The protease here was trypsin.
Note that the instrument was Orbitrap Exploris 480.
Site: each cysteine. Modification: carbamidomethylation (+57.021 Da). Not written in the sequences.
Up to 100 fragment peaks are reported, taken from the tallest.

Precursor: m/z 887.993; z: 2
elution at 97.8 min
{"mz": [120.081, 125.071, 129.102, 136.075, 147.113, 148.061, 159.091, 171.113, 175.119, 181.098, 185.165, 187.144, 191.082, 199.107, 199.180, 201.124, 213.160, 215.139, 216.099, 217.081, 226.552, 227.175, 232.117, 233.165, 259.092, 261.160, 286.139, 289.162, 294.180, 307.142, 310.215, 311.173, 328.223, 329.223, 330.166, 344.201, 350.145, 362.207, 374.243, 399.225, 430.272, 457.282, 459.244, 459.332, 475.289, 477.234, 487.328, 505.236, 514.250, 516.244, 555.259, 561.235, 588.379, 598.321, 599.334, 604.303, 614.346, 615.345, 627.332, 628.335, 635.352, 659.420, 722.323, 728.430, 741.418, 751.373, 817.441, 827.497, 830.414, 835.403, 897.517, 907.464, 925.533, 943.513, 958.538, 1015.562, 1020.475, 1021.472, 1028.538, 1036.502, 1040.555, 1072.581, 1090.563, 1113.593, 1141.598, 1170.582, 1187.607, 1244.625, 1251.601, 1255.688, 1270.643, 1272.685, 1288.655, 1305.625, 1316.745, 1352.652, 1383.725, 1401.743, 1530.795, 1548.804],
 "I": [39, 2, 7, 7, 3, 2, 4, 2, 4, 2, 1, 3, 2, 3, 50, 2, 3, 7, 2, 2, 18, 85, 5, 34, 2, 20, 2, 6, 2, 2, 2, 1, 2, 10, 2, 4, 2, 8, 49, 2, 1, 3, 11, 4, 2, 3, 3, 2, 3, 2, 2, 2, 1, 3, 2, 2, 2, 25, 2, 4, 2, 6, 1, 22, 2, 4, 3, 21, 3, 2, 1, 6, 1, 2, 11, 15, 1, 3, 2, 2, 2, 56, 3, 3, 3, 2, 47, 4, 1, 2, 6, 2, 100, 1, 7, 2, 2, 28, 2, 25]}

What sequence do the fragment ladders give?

The precursor m/z of 887.993 at charge 2+ translates to a neutral mass of 1773.971 Da.

The y series goes from the C-terminus, and its starting value is water plus a proton (19.018):
y1 148.061: +129.043 = E
y 459.244: +311.183 = an unresolved gap
y 615.345: +156.101 = R
y 728.430: +113.085 = L/I
y 827.497: +99.067 = V
y 958.538: +131.041 = M
y 1015.562: +57.024 = G
y 1072.581: +57.019 = G
y 1187.607: +115.026 = D
y 1288.655: +101.048 = T
y 1401.743: +113.088 = L/I
y 1548.804: +147.061 = F
Difference between MH+ and the last y ion: 226.17 = tentatively L/I + L/I

b fragments, read from the N-terminus, starting with one proton (1.007):
b2 227.175: +226.168 = tentatively L/I + L/I
b3 374.243: +147.068 = F
b4 487.328: +113.085 = L/I
b5 588.379: +101.051 = T
b 817.441: +229.062 = possibly D + N
b 1316.745: +499.304 = an unresolved gap

Putting the steps together: <gap 226.168>FLTDGGMVLR<gap 311.183>E. This is not a full sequence. L stands for leucine or isoleucine, which have the same mass.

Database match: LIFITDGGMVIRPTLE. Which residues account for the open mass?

The gap of 226.168 is LI, calculated 226.168.
The gap of 311.183 is PTL, calculated 311.185.
The peptide's calculated mass is 1773.970 Da.

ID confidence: 0.99
Fragment matches: imm(F) at 120.081; y1+ at 148.061; PT-CO internal at 171.113; PT-H2O internal at 181.098; VI-CO internal at 185.165; IT-CO internal at 187.144; PT internal at 199.107; a2+ at 199.180; VI internal at 213.160; IT internal at 215.139; TD internal at 217.081; b2+ at 227.175; IF-CO internal at 233.165; IF internal at 261.160; ITD internal at 330.166; MVI internal at 344.201; FIT internal at 362.207; b3+ at 374.243; y4+ at 459.244; a4+ at 459.332; IFIT internal at 475.289; FITD internal at 477.234; b4+ at 487.328; b5+ at 588.379; y5-NH3+ at 598.321; y5+ at 615.345; y6+ at 728.430; b8+ at 817.441; y7+ at 827.497; y8+ at 958.538; y9+ at 1015.562; y10+ at 1072.581; y11-NH3+ at 1170.582; y11+ at 1187.607; y12-H2O+ at 1270.643; y12+ at 1288.655; b12+ at 1316.745; y13-H2O+ at 1383.725; y13+ at 1401.743; y14-H2O+ at 1530.795; y14+ at 1548.804